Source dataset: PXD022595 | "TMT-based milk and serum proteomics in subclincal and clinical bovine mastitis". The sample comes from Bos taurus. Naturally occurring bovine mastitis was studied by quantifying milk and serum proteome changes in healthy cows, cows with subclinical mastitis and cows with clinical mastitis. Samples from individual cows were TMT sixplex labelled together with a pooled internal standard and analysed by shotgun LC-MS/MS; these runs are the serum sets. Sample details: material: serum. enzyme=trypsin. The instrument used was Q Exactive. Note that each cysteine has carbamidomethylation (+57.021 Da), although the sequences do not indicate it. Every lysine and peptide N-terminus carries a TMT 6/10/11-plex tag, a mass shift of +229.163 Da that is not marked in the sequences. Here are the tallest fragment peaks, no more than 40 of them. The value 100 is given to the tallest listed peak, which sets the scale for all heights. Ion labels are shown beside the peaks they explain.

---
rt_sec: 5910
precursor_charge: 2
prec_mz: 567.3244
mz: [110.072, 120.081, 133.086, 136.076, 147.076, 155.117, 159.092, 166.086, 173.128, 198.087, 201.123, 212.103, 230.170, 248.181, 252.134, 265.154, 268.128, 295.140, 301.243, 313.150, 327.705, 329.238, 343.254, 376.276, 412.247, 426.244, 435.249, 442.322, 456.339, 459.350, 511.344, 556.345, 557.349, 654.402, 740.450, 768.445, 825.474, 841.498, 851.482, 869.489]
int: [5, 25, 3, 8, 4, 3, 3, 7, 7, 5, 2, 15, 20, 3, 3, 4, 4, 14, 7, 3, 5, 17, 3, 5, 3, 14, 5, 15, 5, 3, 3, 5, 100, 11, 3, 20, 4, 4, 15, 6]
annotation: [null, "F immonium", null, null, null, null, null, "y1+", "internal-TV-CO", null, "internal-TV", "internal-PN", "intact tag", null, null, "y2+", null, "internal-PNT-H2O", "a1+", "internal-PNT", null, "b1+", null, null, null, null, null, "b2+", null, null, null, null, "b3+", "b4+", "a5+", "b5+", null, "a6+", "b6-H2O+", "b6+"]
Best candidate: VLDPNTVF
Probability correct: 0.99
PTMs: only the fixed ones
Elemental formula: C50[13C]4H85N10[15N]O15
Theoretical neutral mass: 1132.6331 Da
Error: +1.0 ppm
Matched intensity: 75%
Bond coverage: 7 of 7
Source protein: Alpha-1-antiproteinase (SERPINA1, P34955)
Location: 197-204
Taxon: Bos taurus
Measured neutral mass: 1132.634 Da
Residues whose order the peaks leave open: none